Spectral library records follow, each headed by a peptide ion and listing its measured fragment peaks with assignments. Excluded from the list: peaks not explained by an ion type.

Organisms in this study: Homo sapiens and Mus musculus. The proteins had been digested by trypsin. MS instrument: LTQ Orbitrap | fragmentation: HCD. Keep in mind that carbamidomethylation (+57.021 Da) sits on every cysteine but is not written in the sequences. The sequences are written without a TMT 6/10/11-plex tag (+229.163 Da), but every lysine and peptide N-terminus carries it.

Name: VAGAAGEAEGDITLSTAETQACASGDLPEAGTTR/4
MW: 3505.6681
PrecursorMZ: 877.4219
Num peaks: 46
112.087 9 imm(R-NH3)
173.091 11 int(TA)
175.118 26 y1
187.071 21 int(GE)
187.144 11 int(IT-CO)
199.107 10 int(PE-CO)
201.086 28 int(EA)
212.102 54 int(TQ-H2O)
215.138 12 int(IT)
227.102 18 int(PE)
230.113 15 int(TQ)
230.170 54 intact tag
232.074 12 int(AC)
258.108 12 int(AGE)
284.087 11 int(EGD-H2O)
298.139 9 int(PEA)
302.097 9 int(EGD)
329.238 17 b1
366.187 10 y7²⁺
373.134 11 int(AEGD)
400.275 14 b2
434.235 13 y4
457.297 17 b3
500.338 9 a4
505.272 33 y5
528.334 53 b4
599.370 63 b5
634.314 10 y6
656.392 56 b6
714.340 12 y7-NH3
731.366 97 y7
757.439 15 a7
785.433 100 b7
844.449 68 y8
856.471 52 b8
959.475 12 y9
985.513 32 b9
1016.497 23 y10
1042.536 13 b10
1103.530 41 y11
1139.550 10 b11-H2O
1157.561 80 b11
1174.565 25 y12
1270.641 11 b12
1334.594 22 y13
1405.632 21 y14
Chance of being right: 0.99

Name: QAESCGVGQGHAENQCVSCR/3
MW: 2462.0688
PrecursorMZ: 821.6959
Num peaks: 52
110.071 95 imm(H)
133.043 14 imm(C(cam))
158.092 10 y1-NH3
167.093 31 int(GH-CO)
175.119 31 y1
181.108 10 int(HA-CO)
186.087 9 int(GQ)
195.087 25 int(GH)
201.087 8 int(AE)
209.103 17 int(HA)
230.170 38 intact tag
243.109 16 int(NQ)
248.070 13 int(SC)
266.124 11 int(GHA)
318.123 13 y2-NH3
330.234 22 a1
335.148 16 y2
358.229 58 b1
401.271 9 a2
405.155 14 y3-NH3
422.181 23 y3
429.266 45 b2
521.249 12 y4
530.313 13 a3
558.308 69 b3
617.345 7 a4
627.329 10 b4-H2O
645.340 35 b4
681.280 17 y5
777.375 27 a5
792.314 8 y6-NH3
805.370 38 b5
809.338 13 y6
834.396 10 a6
862.391 100 b6
906.356 8 y7-NH3
923.381 31 y7
933.465 28 a7
961.460 34 b7
1018.481 24 b8
1034.413 8 y8-H2O
1035.408 9 y8-H2O+i
1052.423 33 y8
1106.440 8 y9-NH3
1118.544 7 a9
1123.460 51 y9
1146.539 17 b9
1203.560 17 b10
1260.518 8 y10
1261.520 10 y10+i
1317.539 12 y11
1318.541 14 y11+i
Chance of being right: 0.99